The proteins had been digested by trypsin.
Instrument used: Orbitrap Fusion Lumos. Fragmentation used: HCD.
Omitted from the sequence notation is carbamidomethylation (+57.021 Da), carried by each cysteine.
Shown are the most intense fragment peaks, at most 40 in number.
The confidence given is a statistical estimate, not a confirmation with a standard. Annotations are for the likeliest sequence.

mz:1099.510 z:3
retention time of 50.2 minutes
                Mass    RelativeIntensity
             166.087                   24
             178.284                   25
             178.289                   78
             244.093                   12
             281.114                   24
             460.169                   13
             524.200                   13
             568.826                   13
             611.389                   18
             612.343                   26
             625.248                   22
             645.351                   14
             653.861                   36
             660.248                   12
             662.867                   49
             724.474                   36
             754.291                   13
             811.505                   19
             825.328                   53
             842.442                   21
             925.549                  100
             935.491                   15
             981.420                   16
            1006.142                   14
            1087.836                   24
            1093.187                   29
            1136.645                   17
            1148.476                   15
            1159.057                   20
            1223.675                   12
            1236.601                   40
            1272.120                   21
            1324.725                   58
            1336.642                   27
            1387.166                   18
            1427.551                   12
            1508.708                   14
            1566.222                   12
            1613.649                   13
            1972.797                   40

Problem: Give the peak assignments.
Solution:
* 166.087 = y1
* 281.114 = y2
* 524.200 = y4
* 625.248 = y5
* 754.291 = y6
* 825.328 = y7
* 981.420 = y9
* 1427.551 = y13
* 1613.649 = y15
* 1972.797 = y18
* 611.389 = b5
* 724.474 = b6
* 811.505 = b7
* 925.549 = b8
* 1136.645 = b10
* 568.826 = b10^2
* 1223.675 = b11
* 612.343 = b11^2
* 1324.725 = b12
* 662.867 = b12^2
* 842.442 = b15^2
* 935.491 = b17^2
* 1236.601 = b23^2
* 1272.120 = b24^2
* 1336.642 = b25^2
* 1387.166 = b26^2
* 1508.708 = b28^2
* 1566.222 = b29^2
* 653.861 = b12-18^2
* 244.093 = internal-NE
* 460.169 = internal-TNED

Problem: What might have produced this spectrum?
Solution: {"VRELLLSNPNSTPDFSVDDSEGVAETNEDF": "99%"}